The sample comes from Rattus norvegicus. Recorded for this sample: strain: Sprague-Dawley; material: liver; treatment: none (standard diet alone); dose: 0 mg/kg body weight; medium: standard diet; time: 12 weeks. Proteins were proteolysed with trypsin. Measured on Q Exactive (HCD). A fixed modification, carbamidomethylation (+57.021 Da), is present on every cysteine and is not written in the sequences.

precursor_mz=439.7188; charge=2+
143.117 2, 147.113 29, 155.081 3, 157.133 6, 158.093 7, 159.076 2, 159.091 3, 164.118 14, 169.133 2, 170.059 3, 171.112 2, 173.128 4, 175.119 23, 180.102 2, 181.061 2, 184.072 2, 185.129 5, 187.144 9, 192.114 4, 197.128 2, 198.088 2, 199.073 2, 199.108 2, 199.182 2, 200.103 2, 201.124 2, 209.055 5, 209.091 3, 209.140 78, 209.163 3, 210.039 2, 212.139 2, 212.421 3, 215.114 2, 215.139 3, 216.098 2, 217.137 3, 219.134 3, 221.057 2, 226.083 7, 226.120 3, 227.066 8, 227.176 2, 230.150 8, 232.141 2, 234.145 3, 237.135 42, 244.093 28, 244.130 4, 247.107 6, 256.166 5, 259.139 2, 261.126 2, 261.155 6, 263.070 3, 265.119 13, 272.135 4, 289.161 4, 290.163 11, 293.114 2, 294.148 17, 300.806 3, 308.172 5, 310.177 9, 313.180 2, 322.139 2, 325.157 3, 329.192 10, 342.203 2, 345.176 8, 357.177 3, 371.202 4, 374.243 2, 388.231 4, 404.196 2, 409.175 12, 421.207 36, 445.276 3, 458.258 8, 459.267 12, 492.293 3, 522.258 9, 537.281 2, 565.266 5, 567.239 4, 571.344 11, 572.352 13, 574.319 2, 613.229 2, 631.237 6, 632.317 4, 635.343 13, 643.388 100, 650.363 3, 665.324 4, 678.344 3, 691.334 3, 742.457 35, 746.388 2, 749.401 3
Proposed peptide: DQLIDM[+15.9949]K, 0.95
Modifications: oxidation on M6 | Explained intensity: 21% | Backbone bonds with an ion: 5 of 6 | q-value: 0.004 | Protein: Fibrinogen alpha chain (Fga, P06399) | Residues: 162-168 | Species: Rattus norvegicus
Peaks accounted for: y1 = 147.113, a2 = 216.098, b2-H2O = 226.083, b2-NH3 = 227.066, y2-CH4SO = 230.150, b2 = 244.093, y2 = 294.148, y3-CH4SO = 345.176, b3 = 357.177, y3 = 409.175, y4-CH4SO = 458.258, y4 = 522.258, y5-CH4SO = 571.344, y5 = 635.343
Apparently also in the isolation window: HVALAVGGR (2+, m/z 440.26): y1 = 175.119, y2 = 232.141, b2 = 237.135, y3 = 289.161, b3 = 308.172, y4 = 388.231, y5 = 459.267, b5 = 492.293, y6 = 572.352, y7 = 643.388, y8 = 742.457